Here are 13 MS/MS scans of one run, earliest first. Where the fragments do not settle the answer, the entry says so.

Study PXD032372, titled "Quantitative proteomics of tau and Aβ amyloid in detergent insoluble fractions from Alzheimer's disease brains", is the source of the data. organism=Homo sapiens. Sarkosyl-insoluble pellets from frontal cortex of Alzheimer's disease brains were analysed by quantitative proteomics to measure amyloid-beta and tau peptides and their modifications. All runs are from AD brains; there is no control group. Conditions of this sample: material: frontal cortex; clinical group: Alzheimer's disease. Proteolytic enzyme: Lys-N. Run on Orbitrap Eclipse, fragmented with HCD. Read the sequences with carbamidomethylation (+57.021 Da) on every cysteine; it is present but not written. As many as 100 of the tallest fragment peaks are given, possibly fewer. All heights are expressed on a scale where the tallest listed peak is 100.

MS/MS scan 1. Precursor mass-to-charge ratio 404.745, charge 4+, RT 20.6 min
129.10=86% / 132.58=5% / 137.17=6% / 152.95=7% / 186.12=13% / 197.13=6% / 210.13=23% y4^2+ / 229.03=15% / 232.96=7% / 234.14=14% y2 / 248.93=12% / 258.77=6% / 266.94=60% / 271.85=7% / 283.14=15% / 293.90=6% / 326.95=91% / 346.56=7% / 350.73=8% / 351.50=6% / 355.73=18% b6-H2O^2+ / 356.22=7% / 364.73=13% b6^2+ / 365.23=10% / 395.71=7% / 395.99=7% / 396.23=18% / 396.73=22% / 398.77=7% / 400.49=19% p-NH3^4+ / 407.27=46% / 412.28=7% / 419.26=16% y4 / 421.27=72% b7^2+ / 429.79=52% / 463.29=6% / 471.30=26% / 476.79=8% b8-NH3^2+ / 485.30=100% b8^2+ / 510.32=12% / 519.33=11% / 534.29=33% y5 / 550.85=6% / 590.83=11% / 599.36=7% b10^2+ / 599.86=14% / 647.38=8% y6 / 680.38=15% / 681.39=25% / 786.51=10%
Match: KRRTVSLQIDGKKS
Est. probability: 0.90

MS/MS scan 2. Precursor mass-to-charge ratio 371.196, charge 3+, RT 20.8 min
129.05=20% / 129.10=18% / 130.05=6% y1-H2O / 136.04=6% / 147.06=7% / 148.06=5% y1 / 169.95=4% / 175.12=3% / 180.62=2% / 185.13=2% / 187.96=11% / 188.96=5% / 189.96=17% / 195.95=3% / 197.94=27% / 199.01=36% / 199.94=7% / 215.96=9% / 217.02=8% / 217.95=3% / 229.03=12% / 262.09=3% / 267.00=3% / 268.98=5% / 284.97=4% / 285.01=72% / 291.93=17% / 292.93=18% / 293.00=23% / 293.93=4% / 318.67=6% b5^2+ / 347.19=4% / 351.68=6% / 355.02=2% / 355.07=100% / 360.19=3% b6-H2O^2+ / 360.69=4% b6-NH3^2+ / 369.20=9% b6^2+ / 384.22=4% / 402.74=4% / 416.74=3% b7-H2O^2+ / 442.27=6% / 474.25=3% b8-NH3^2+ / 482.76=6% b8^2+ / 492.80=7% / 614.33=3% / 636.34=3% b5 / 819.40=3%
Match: KQIEHTLNE
Est. probability: 0.75
Runners-up: none of these, 0.25

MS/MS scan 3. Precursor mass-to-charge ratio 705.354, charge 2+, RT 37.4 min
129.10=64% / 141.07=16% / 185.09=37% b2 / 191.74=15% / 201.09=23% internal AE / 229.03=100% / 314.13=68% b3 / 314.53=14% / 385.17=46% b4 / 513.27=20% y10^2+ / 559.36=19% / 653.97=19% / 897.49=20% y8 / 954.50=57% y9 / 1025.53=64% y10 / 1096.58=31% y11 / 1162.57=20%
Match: (ac)-AAEAAGGKYRSTVS
Est. probability: 0.90

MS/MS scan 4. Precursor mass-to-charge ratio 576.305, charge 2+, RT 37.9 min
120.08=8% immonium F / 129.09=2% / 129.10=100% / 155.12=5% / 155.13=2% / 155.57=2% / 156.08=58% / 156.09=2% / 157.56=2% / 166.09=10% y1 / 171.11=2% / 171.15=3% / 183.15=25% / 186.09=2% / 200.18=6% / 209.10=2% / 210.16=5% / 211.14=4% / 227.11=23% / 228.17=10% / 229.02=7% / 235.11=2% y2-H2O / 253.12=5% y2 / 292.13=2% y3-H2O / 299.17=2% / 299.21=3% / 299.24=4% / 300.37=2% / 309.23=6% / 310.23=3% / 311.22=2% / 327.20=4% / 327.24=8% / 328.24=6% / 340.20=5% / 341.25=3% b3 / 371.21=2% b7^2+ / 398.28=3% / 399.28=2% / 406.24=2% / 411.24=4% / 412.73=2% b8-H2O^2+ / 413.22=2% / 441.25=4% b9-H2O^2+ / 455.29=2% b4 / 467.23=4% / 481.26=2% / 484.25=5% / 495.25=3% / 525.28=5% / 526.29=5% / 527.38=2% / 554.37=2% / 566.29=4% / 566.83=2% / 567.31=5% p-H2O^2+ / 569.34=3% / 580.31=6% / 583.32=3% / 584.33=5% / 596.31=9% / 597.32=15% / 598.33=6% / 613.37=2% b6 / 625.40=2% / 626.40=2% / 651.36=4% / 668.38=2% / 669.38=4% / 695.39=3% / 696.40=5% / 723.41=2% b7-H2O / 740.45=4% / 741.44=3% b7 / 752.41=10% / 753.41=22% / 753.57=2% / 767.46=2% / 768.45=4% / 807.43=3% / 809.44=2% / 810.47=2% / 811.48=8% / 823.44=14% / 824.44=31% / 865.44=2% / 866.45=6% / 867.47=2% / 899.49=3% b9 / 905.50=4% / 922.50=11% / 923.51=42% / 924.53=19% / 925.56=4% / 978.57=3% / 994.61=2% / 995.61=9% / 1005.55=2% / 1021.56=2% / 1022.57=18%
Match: KIVNSAQTGSF
Est. probability: 0.85
Runners-up: KVINSAQTGSF, 0.05
Probably mixed in: KVVAGVANALAH [z=2] - y1 156.08, y2 227.11, b2 228.17, y3 340.20, y4 411.24, y6 596.31, b7 625.40, y8 752.41, b9 810.47, y9 823.44, y10 922.50

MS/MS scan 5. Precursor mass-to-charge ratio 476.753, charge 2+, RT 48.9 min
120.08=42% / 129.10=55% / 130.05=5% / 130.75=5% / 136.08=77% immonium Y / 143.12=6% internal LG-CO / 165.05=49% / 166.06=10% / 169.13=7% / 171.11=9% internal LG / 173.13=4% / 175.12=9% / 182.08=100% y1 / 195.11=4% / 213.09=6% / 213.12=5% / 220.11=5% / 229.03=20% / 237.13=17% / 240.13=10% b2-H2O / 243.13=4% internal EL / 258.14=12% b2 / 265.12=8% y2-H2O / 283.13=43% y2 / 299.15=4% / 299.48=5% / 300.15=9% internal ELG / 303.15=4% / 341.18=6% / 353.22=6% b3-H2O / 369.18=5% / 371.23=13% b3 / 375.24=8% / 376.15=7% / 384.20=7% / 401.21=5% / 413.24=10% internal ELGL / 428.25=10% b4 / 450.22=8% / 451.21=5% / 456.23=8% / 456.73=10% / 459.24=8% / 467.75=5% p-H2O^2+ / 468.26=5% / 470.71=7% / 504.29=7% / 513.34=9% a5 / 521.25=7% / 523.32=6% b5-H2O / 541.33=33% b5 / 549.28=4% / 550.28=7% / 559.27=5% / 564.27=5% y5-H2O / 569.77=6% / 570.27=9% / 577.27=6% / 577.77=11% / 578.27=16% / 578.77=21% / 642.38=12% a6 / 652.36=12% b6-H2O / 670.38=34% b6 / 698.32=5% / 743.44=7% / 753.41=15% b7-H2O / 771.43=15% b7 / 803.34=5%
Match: KELGLETY
Est. probability: 0.70
Runners-up: KELGIETY, 0.25

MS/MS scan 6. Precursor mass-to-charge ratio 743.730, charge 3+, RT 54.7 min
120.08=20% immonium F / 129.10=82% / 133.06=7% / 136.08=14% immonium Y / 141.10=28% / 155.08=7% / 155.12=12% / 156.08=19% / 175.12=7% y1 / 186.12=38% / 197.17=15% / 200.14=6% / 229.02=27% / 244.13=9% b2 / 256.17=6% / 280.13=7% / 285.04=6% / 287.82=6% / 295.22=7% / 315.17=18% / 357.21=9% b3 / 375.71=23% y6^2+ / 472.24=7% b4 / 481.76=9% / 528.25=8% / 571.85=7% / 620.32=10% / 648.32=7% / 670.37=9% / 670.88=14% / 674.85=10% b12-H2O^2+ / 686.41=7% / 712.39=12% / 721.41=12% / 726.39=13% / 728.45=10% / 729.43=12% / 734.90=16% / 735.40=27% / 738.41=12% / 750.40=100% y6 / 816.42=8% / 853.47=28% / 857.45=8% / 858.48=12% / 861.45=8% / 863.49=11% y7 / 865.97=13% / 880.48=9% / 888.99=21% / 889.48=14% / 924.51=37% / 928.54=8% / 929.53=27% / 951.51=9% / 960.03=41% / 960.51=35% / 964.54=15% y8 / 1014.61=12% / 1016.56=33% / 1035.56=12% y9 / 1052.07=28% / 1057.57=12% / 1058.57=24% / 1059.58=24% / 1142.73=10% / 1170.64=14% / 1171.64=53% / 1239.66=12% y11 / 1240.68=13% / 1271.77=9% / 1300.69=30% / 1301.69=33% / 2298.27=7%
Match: KDIDKQYVGFATLPNQVHR
Est. probability: 0.99

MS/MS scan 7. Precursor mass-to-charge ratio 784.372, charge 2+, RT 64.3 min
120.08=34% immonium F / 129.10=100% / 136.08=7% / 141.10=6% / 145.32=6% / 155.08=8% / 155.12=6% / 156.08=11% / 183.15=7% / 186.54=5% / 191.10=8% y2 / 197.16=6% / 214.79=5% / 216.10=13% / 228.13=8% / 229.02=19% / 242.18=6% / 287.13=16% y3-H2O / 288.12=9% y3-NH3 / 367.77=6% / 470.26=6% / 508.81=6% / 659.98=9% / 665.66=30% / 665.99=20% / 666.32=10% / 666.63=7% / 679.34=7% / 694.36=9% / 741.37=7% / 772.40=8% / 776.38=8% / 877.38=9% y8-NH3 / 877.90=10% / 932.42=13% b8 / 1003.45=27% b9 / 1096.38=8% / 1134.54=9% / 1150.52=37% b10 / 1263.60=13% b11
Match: KTACNVEEAFINTA
Est. probability: 0.90

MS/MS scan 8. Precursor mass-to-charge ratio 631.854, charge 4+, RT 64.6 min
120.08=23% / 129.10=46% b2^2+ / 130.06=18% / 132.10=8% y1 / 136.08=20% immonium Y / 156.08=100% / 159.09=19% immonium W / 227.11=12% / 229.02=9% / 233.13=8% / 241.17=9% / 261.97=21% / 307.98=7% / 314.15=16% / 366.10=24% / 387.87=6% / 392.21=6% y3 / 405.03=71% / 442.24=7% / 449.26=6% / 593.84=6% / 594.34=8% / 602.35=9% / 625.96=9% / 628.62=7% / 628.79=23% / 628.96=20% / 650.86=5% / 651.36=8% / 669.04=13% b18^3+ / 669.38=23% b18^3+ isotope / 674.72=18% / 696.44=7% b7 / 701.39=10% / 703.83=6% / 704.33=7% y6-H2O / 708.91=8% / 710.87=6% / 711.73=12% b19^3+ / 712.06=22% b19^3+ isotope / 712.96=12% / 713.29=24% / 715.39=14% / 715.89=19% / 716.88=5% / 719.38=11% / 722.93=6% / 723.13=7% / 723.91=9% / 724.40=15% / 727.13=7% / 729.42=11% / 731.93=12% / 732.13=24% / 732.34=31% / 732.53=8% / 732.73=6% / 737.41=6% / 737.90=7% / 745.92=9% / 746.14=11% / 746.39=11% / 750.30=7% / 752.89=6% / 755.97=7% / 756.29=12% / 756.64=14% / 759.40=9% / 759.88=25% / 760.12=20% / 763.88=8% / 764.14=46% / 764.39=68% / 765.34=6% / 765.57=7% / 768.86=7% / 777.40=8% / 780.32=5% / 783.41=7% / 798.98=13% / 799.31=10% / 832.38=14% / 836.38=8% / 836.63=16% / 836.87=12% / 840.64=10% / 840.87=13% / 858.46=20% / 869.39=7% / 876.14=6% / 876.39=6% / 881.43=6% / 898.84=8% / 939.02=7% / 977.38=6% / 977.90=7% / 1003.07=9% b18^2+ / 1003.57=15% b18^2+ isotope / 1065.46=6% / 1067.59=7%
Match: KKAVTPAPPIKRWELSSDQPYL
Est. probability: 0.60
Runners-up: none of these, 0.40

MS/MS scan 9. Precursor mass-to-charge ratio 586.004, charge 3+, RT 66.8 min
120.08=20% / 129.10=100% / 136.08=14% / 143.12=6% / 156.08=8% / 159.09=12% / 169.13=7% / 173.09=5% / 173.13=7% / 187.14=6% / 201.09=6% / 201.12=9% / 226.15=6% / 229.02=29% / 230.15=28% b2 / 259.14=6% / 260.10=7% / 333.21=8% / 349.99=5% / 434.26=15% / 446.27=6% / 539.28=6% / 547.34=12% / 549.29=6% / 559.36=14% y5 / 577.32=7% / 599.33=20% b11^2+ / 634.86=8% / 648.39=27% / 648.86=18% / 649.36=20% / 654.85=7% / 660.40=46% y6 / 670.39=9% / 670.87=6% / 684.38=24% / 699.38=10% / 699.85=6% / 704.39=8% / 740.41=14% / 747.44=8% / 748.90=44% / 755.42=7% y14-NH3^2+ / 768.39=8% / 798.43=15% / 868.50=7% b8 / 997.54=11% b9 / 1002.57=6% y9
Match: KTPVTQVNEVTGTLRI
Est. probability: 0.90

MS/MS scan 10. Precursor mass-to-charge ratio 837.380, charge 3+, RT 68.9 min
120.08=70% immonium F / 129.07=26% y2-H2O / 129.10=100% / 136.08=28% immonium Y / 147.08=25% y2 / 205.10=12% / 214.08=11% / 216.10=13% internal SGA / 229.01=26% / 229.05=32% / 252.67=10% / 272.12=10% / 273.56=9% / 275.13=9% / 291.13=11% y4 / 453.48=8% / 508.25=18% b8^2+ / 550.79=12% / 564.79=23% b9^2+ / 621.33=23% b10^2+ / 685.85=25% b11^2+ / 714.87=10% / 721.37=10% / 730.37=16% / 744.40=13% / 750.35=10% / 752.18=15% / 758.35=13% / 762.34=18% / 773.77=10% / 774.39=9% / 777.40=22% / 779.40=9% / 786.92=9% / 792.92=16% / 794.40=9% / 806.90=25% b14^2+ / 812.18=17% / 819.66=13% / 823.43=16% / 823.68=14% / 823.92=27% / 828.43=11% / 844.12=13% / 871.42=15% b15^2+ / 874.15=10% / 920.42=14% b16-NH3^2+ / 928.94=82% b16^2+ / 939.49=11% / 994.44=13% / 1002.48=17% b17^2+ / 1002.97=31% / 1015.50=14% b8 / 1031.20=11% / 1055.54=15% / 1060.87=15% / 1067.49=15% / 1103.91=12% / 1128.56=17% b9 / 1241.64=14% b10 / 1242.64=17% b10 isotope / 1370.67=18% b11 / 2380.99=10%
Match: KEIETYHNLLEGGQEDFESSGAG
Est. probability: 0.90

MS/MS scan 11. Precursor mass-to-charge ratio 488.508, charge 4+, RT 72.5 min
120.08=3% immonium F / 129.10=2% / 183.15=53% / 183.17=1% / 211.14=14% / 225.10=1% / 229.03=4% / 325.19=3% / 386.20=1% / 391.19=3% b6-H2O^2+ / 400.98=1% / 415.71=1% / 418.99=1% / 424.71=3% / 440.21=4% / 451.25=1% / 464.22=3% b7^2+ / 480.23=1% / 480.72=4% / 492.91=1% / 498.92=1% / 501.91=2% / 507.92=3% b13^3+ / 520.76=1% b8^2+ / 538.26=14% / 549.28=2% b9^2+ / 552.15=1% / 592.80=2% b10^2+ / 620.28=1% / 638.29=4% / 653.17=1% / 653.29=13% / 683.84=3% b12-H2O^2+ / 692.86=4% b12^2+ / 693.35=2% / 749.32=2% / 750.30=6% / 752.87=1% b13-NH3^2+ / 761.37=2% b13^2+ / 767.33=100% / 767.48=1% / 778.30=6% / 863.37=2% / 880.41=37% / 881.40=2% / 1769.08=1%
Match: KDRDHFQLGSLSHLLNA
Est. probability: 0.90

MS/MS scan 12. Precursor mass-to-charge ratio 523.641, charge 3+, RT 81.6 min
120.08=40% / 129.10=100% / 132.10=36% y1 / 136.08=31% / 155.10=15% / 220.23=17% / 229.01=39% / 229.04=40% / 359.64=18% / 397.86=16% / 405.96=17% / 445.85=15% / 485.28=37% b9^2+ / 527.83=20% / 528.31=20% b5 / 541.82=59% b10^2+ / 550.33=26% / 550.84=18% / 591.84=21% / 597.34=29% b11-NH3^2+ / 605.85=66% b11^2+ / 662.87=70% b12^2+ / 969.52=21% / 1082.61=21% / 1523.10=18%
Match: KLNATGRDLLQNLL
Est. probability: 0.90

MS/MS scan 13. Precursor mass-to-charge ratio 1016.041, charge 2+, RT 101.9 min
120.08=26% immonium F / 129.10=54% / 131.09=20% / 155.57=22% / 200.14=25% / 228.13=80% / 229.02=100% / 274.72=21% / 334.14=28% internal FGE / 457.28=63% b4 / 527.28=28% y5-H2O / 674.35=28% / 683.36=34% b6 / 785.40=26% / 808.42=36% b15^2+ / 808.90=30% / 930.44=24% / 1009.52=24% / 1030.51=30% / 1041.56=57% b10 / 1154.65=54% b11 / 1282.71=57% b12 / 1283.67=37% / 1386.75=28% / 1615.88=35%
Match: KQLSPESLGTLQFGELNLG
Est. probability: 0.90